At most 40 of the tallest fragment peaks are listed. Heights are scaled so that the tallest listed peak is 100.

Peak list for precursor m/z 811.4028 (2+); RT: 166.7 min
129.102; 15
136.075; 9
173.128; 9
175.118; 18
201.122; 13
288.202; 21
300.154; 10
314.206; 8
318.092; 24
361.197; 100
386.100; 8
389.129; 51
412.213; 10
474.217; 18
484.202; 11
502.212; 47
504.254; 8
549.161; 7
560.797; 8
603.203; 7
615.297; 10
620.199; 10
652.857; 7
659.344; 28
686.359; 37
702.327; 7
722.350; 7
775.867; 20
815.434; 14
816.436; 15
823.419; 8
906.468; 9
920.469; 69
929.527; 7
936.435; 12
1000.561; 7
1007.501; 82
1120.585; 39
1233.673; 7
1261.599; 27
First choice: SDDALISPHPLDWR
Chance of being right: 0.99
Modifications: none; Chemical formula: C72H108N20O23; Monoisotopic mass: 1620.7896 Da; Error: +0.9 ppm; Intensity explained: 77%; Cleavages seen: 9 of 13; Stretches of unproven order: S1-D3, P10-D12
Assignments:
| m/z | ion |
|---|---|
| 175.118 | y1 |
| 361.197 | y2 |
| 686.359 | y5 |
| 823.419 | y6 |
| 920.469 | y7 |
| 1007.501 | y8 |
| 504.254 | y8 2+ |
| 1120.585 | y9 |
| 560.797 | y9 2+ |
| 1233.673 | y10 |
| 652.857 | y11 2+ |
| 318.092 | b3 |
| 389.129 | b4 |
| 502.212 | b5 |
| 615.297 | b6 |
| 702.327 | b7 |
| 936.435 | b9 |
| 1261.599 | b12 |
| 484.202 | b5-H2O |
| 474.217 | a5 |
| 173.128 | internal IS-CO |
| 201.122 | internal IS |
| 300.154 | internal DAL |
| 314.206 | internal LIS |

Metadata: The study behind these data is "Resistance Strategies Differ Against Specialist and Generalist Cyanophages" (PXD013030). The sample: organism: Synechococcus; treatment: cyanophage infection. Proteolysis: trypsin. Run on Q Exactive, fragmented with HCD.